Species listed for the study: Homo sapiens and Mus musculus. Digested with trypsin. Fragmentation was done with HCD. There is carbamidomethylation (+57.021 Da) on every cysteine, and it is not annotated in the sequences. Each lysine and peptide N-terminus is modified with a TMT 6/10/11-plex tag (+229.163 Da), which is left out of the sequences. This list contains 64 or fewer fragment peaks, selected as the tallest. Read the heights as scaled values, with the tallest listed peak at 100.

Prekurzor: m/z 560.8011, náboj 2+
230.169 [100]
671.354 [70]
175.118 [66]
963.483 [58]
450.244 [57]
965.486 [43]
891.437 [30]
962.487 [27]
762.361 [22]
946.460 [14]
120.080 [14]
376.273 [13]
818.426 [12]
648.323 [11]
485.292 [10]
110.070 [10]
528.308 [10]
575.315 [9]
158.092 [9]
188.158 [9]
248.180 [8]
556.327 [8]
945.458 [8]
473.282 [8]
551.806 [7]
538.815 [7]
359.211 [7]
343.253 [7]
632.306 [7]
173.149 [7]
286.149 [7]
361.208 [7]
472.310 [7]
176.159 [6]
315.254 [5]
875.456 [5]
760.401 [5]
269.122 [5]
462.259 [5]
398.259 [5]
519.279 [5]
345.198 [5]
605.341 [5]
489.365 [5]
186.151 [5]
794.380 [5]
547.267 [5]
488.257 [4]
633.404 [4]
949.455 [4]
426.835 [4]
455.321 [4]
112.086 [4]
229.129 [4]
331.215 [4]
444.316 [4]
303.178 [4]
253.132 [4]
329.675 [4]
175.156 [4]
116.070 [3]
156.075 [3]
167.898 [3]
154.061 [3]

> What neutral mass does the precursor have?
First m/z − 1.00728, then × 2: 1119.588 Da.

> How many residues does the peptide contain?
Number of residues: 8.

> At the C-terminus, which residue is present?
That is arginine (R).

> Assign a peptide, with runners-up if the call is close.
MTGENIAR
Probability correct: 95%
Alternatives: n/a

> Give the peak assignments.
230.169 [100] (cleaved tag)
671.354 [70] (?)
175.118 [66] (y1)
963.483 [58] (?)
450.244 [57] (?)
965.486 [43] (?)
891.437 [30] (?)
962.487 [27] (?)
762.361 [22] (b5)
946.460 [14] (?)
120.080 [14] (?)
376.273 [13] (?)
818.426 [12] (?)
648.323 [11] (b4)
485.292 [10] (?)
110.070 [10] (?)
528.308 [10] (?)
575.315 [9] (?)
158.092 [9] (y1-NH3)
188.158 [9] (?)
248.180 [8] (?)
556.327 [8] (?)
945.458 [8] (?)
473.282 [8] (y4)
551.806 [7] (precursor-H2O^2)
538.815 [7] (?)
359.211 [7] (?)
343.253 [7] (?)
632.306 [7] (?)
173.149 [7] (?)
286.149 [7] (?)
361.208 [7] (b1)
472.310 [7] (?)
176.159 [6] (?)
315.254 [5] (?)
875.456 [5] (b6)
760.401 [5] (y7)
269.122 [5] (?)
462.259 [5] (b2)
398.259 [5] (?)
519.279 [5] (b3)
345.198 [5] (?)
605.341 [5] (?)
489.365 [5] (?)
186.151 [5] (?)
794.380 [5] (?)
547.267 [5] (?)
488.257 [4] (?)
633.404 [4] (?)
949.455 [4] (?)
426.835 [4] (?)
455.321 [4] (?)
112.086 [4] (imm R-NH3)
229.129 [4] (y2-NH3)
331.215 [4] (?)
444.316 [4] (?)
303.178 [4] (?)
253.132 [4] (?)
329.675 [4] (?)
175.156 [4] (?)
116.070 [3] (?)
156.075 [3] (?)
167.898 [3] (?)
154.061 [3] (?)
Apparently also in the isolation window: PASADFQR (2+), giving 303.178 y2 | 398.259 b2 | 450.244 y3 | 485.292 b3 | 556.327 b4 | 671.354 b5 | 794.380 y7 | 818.426 b6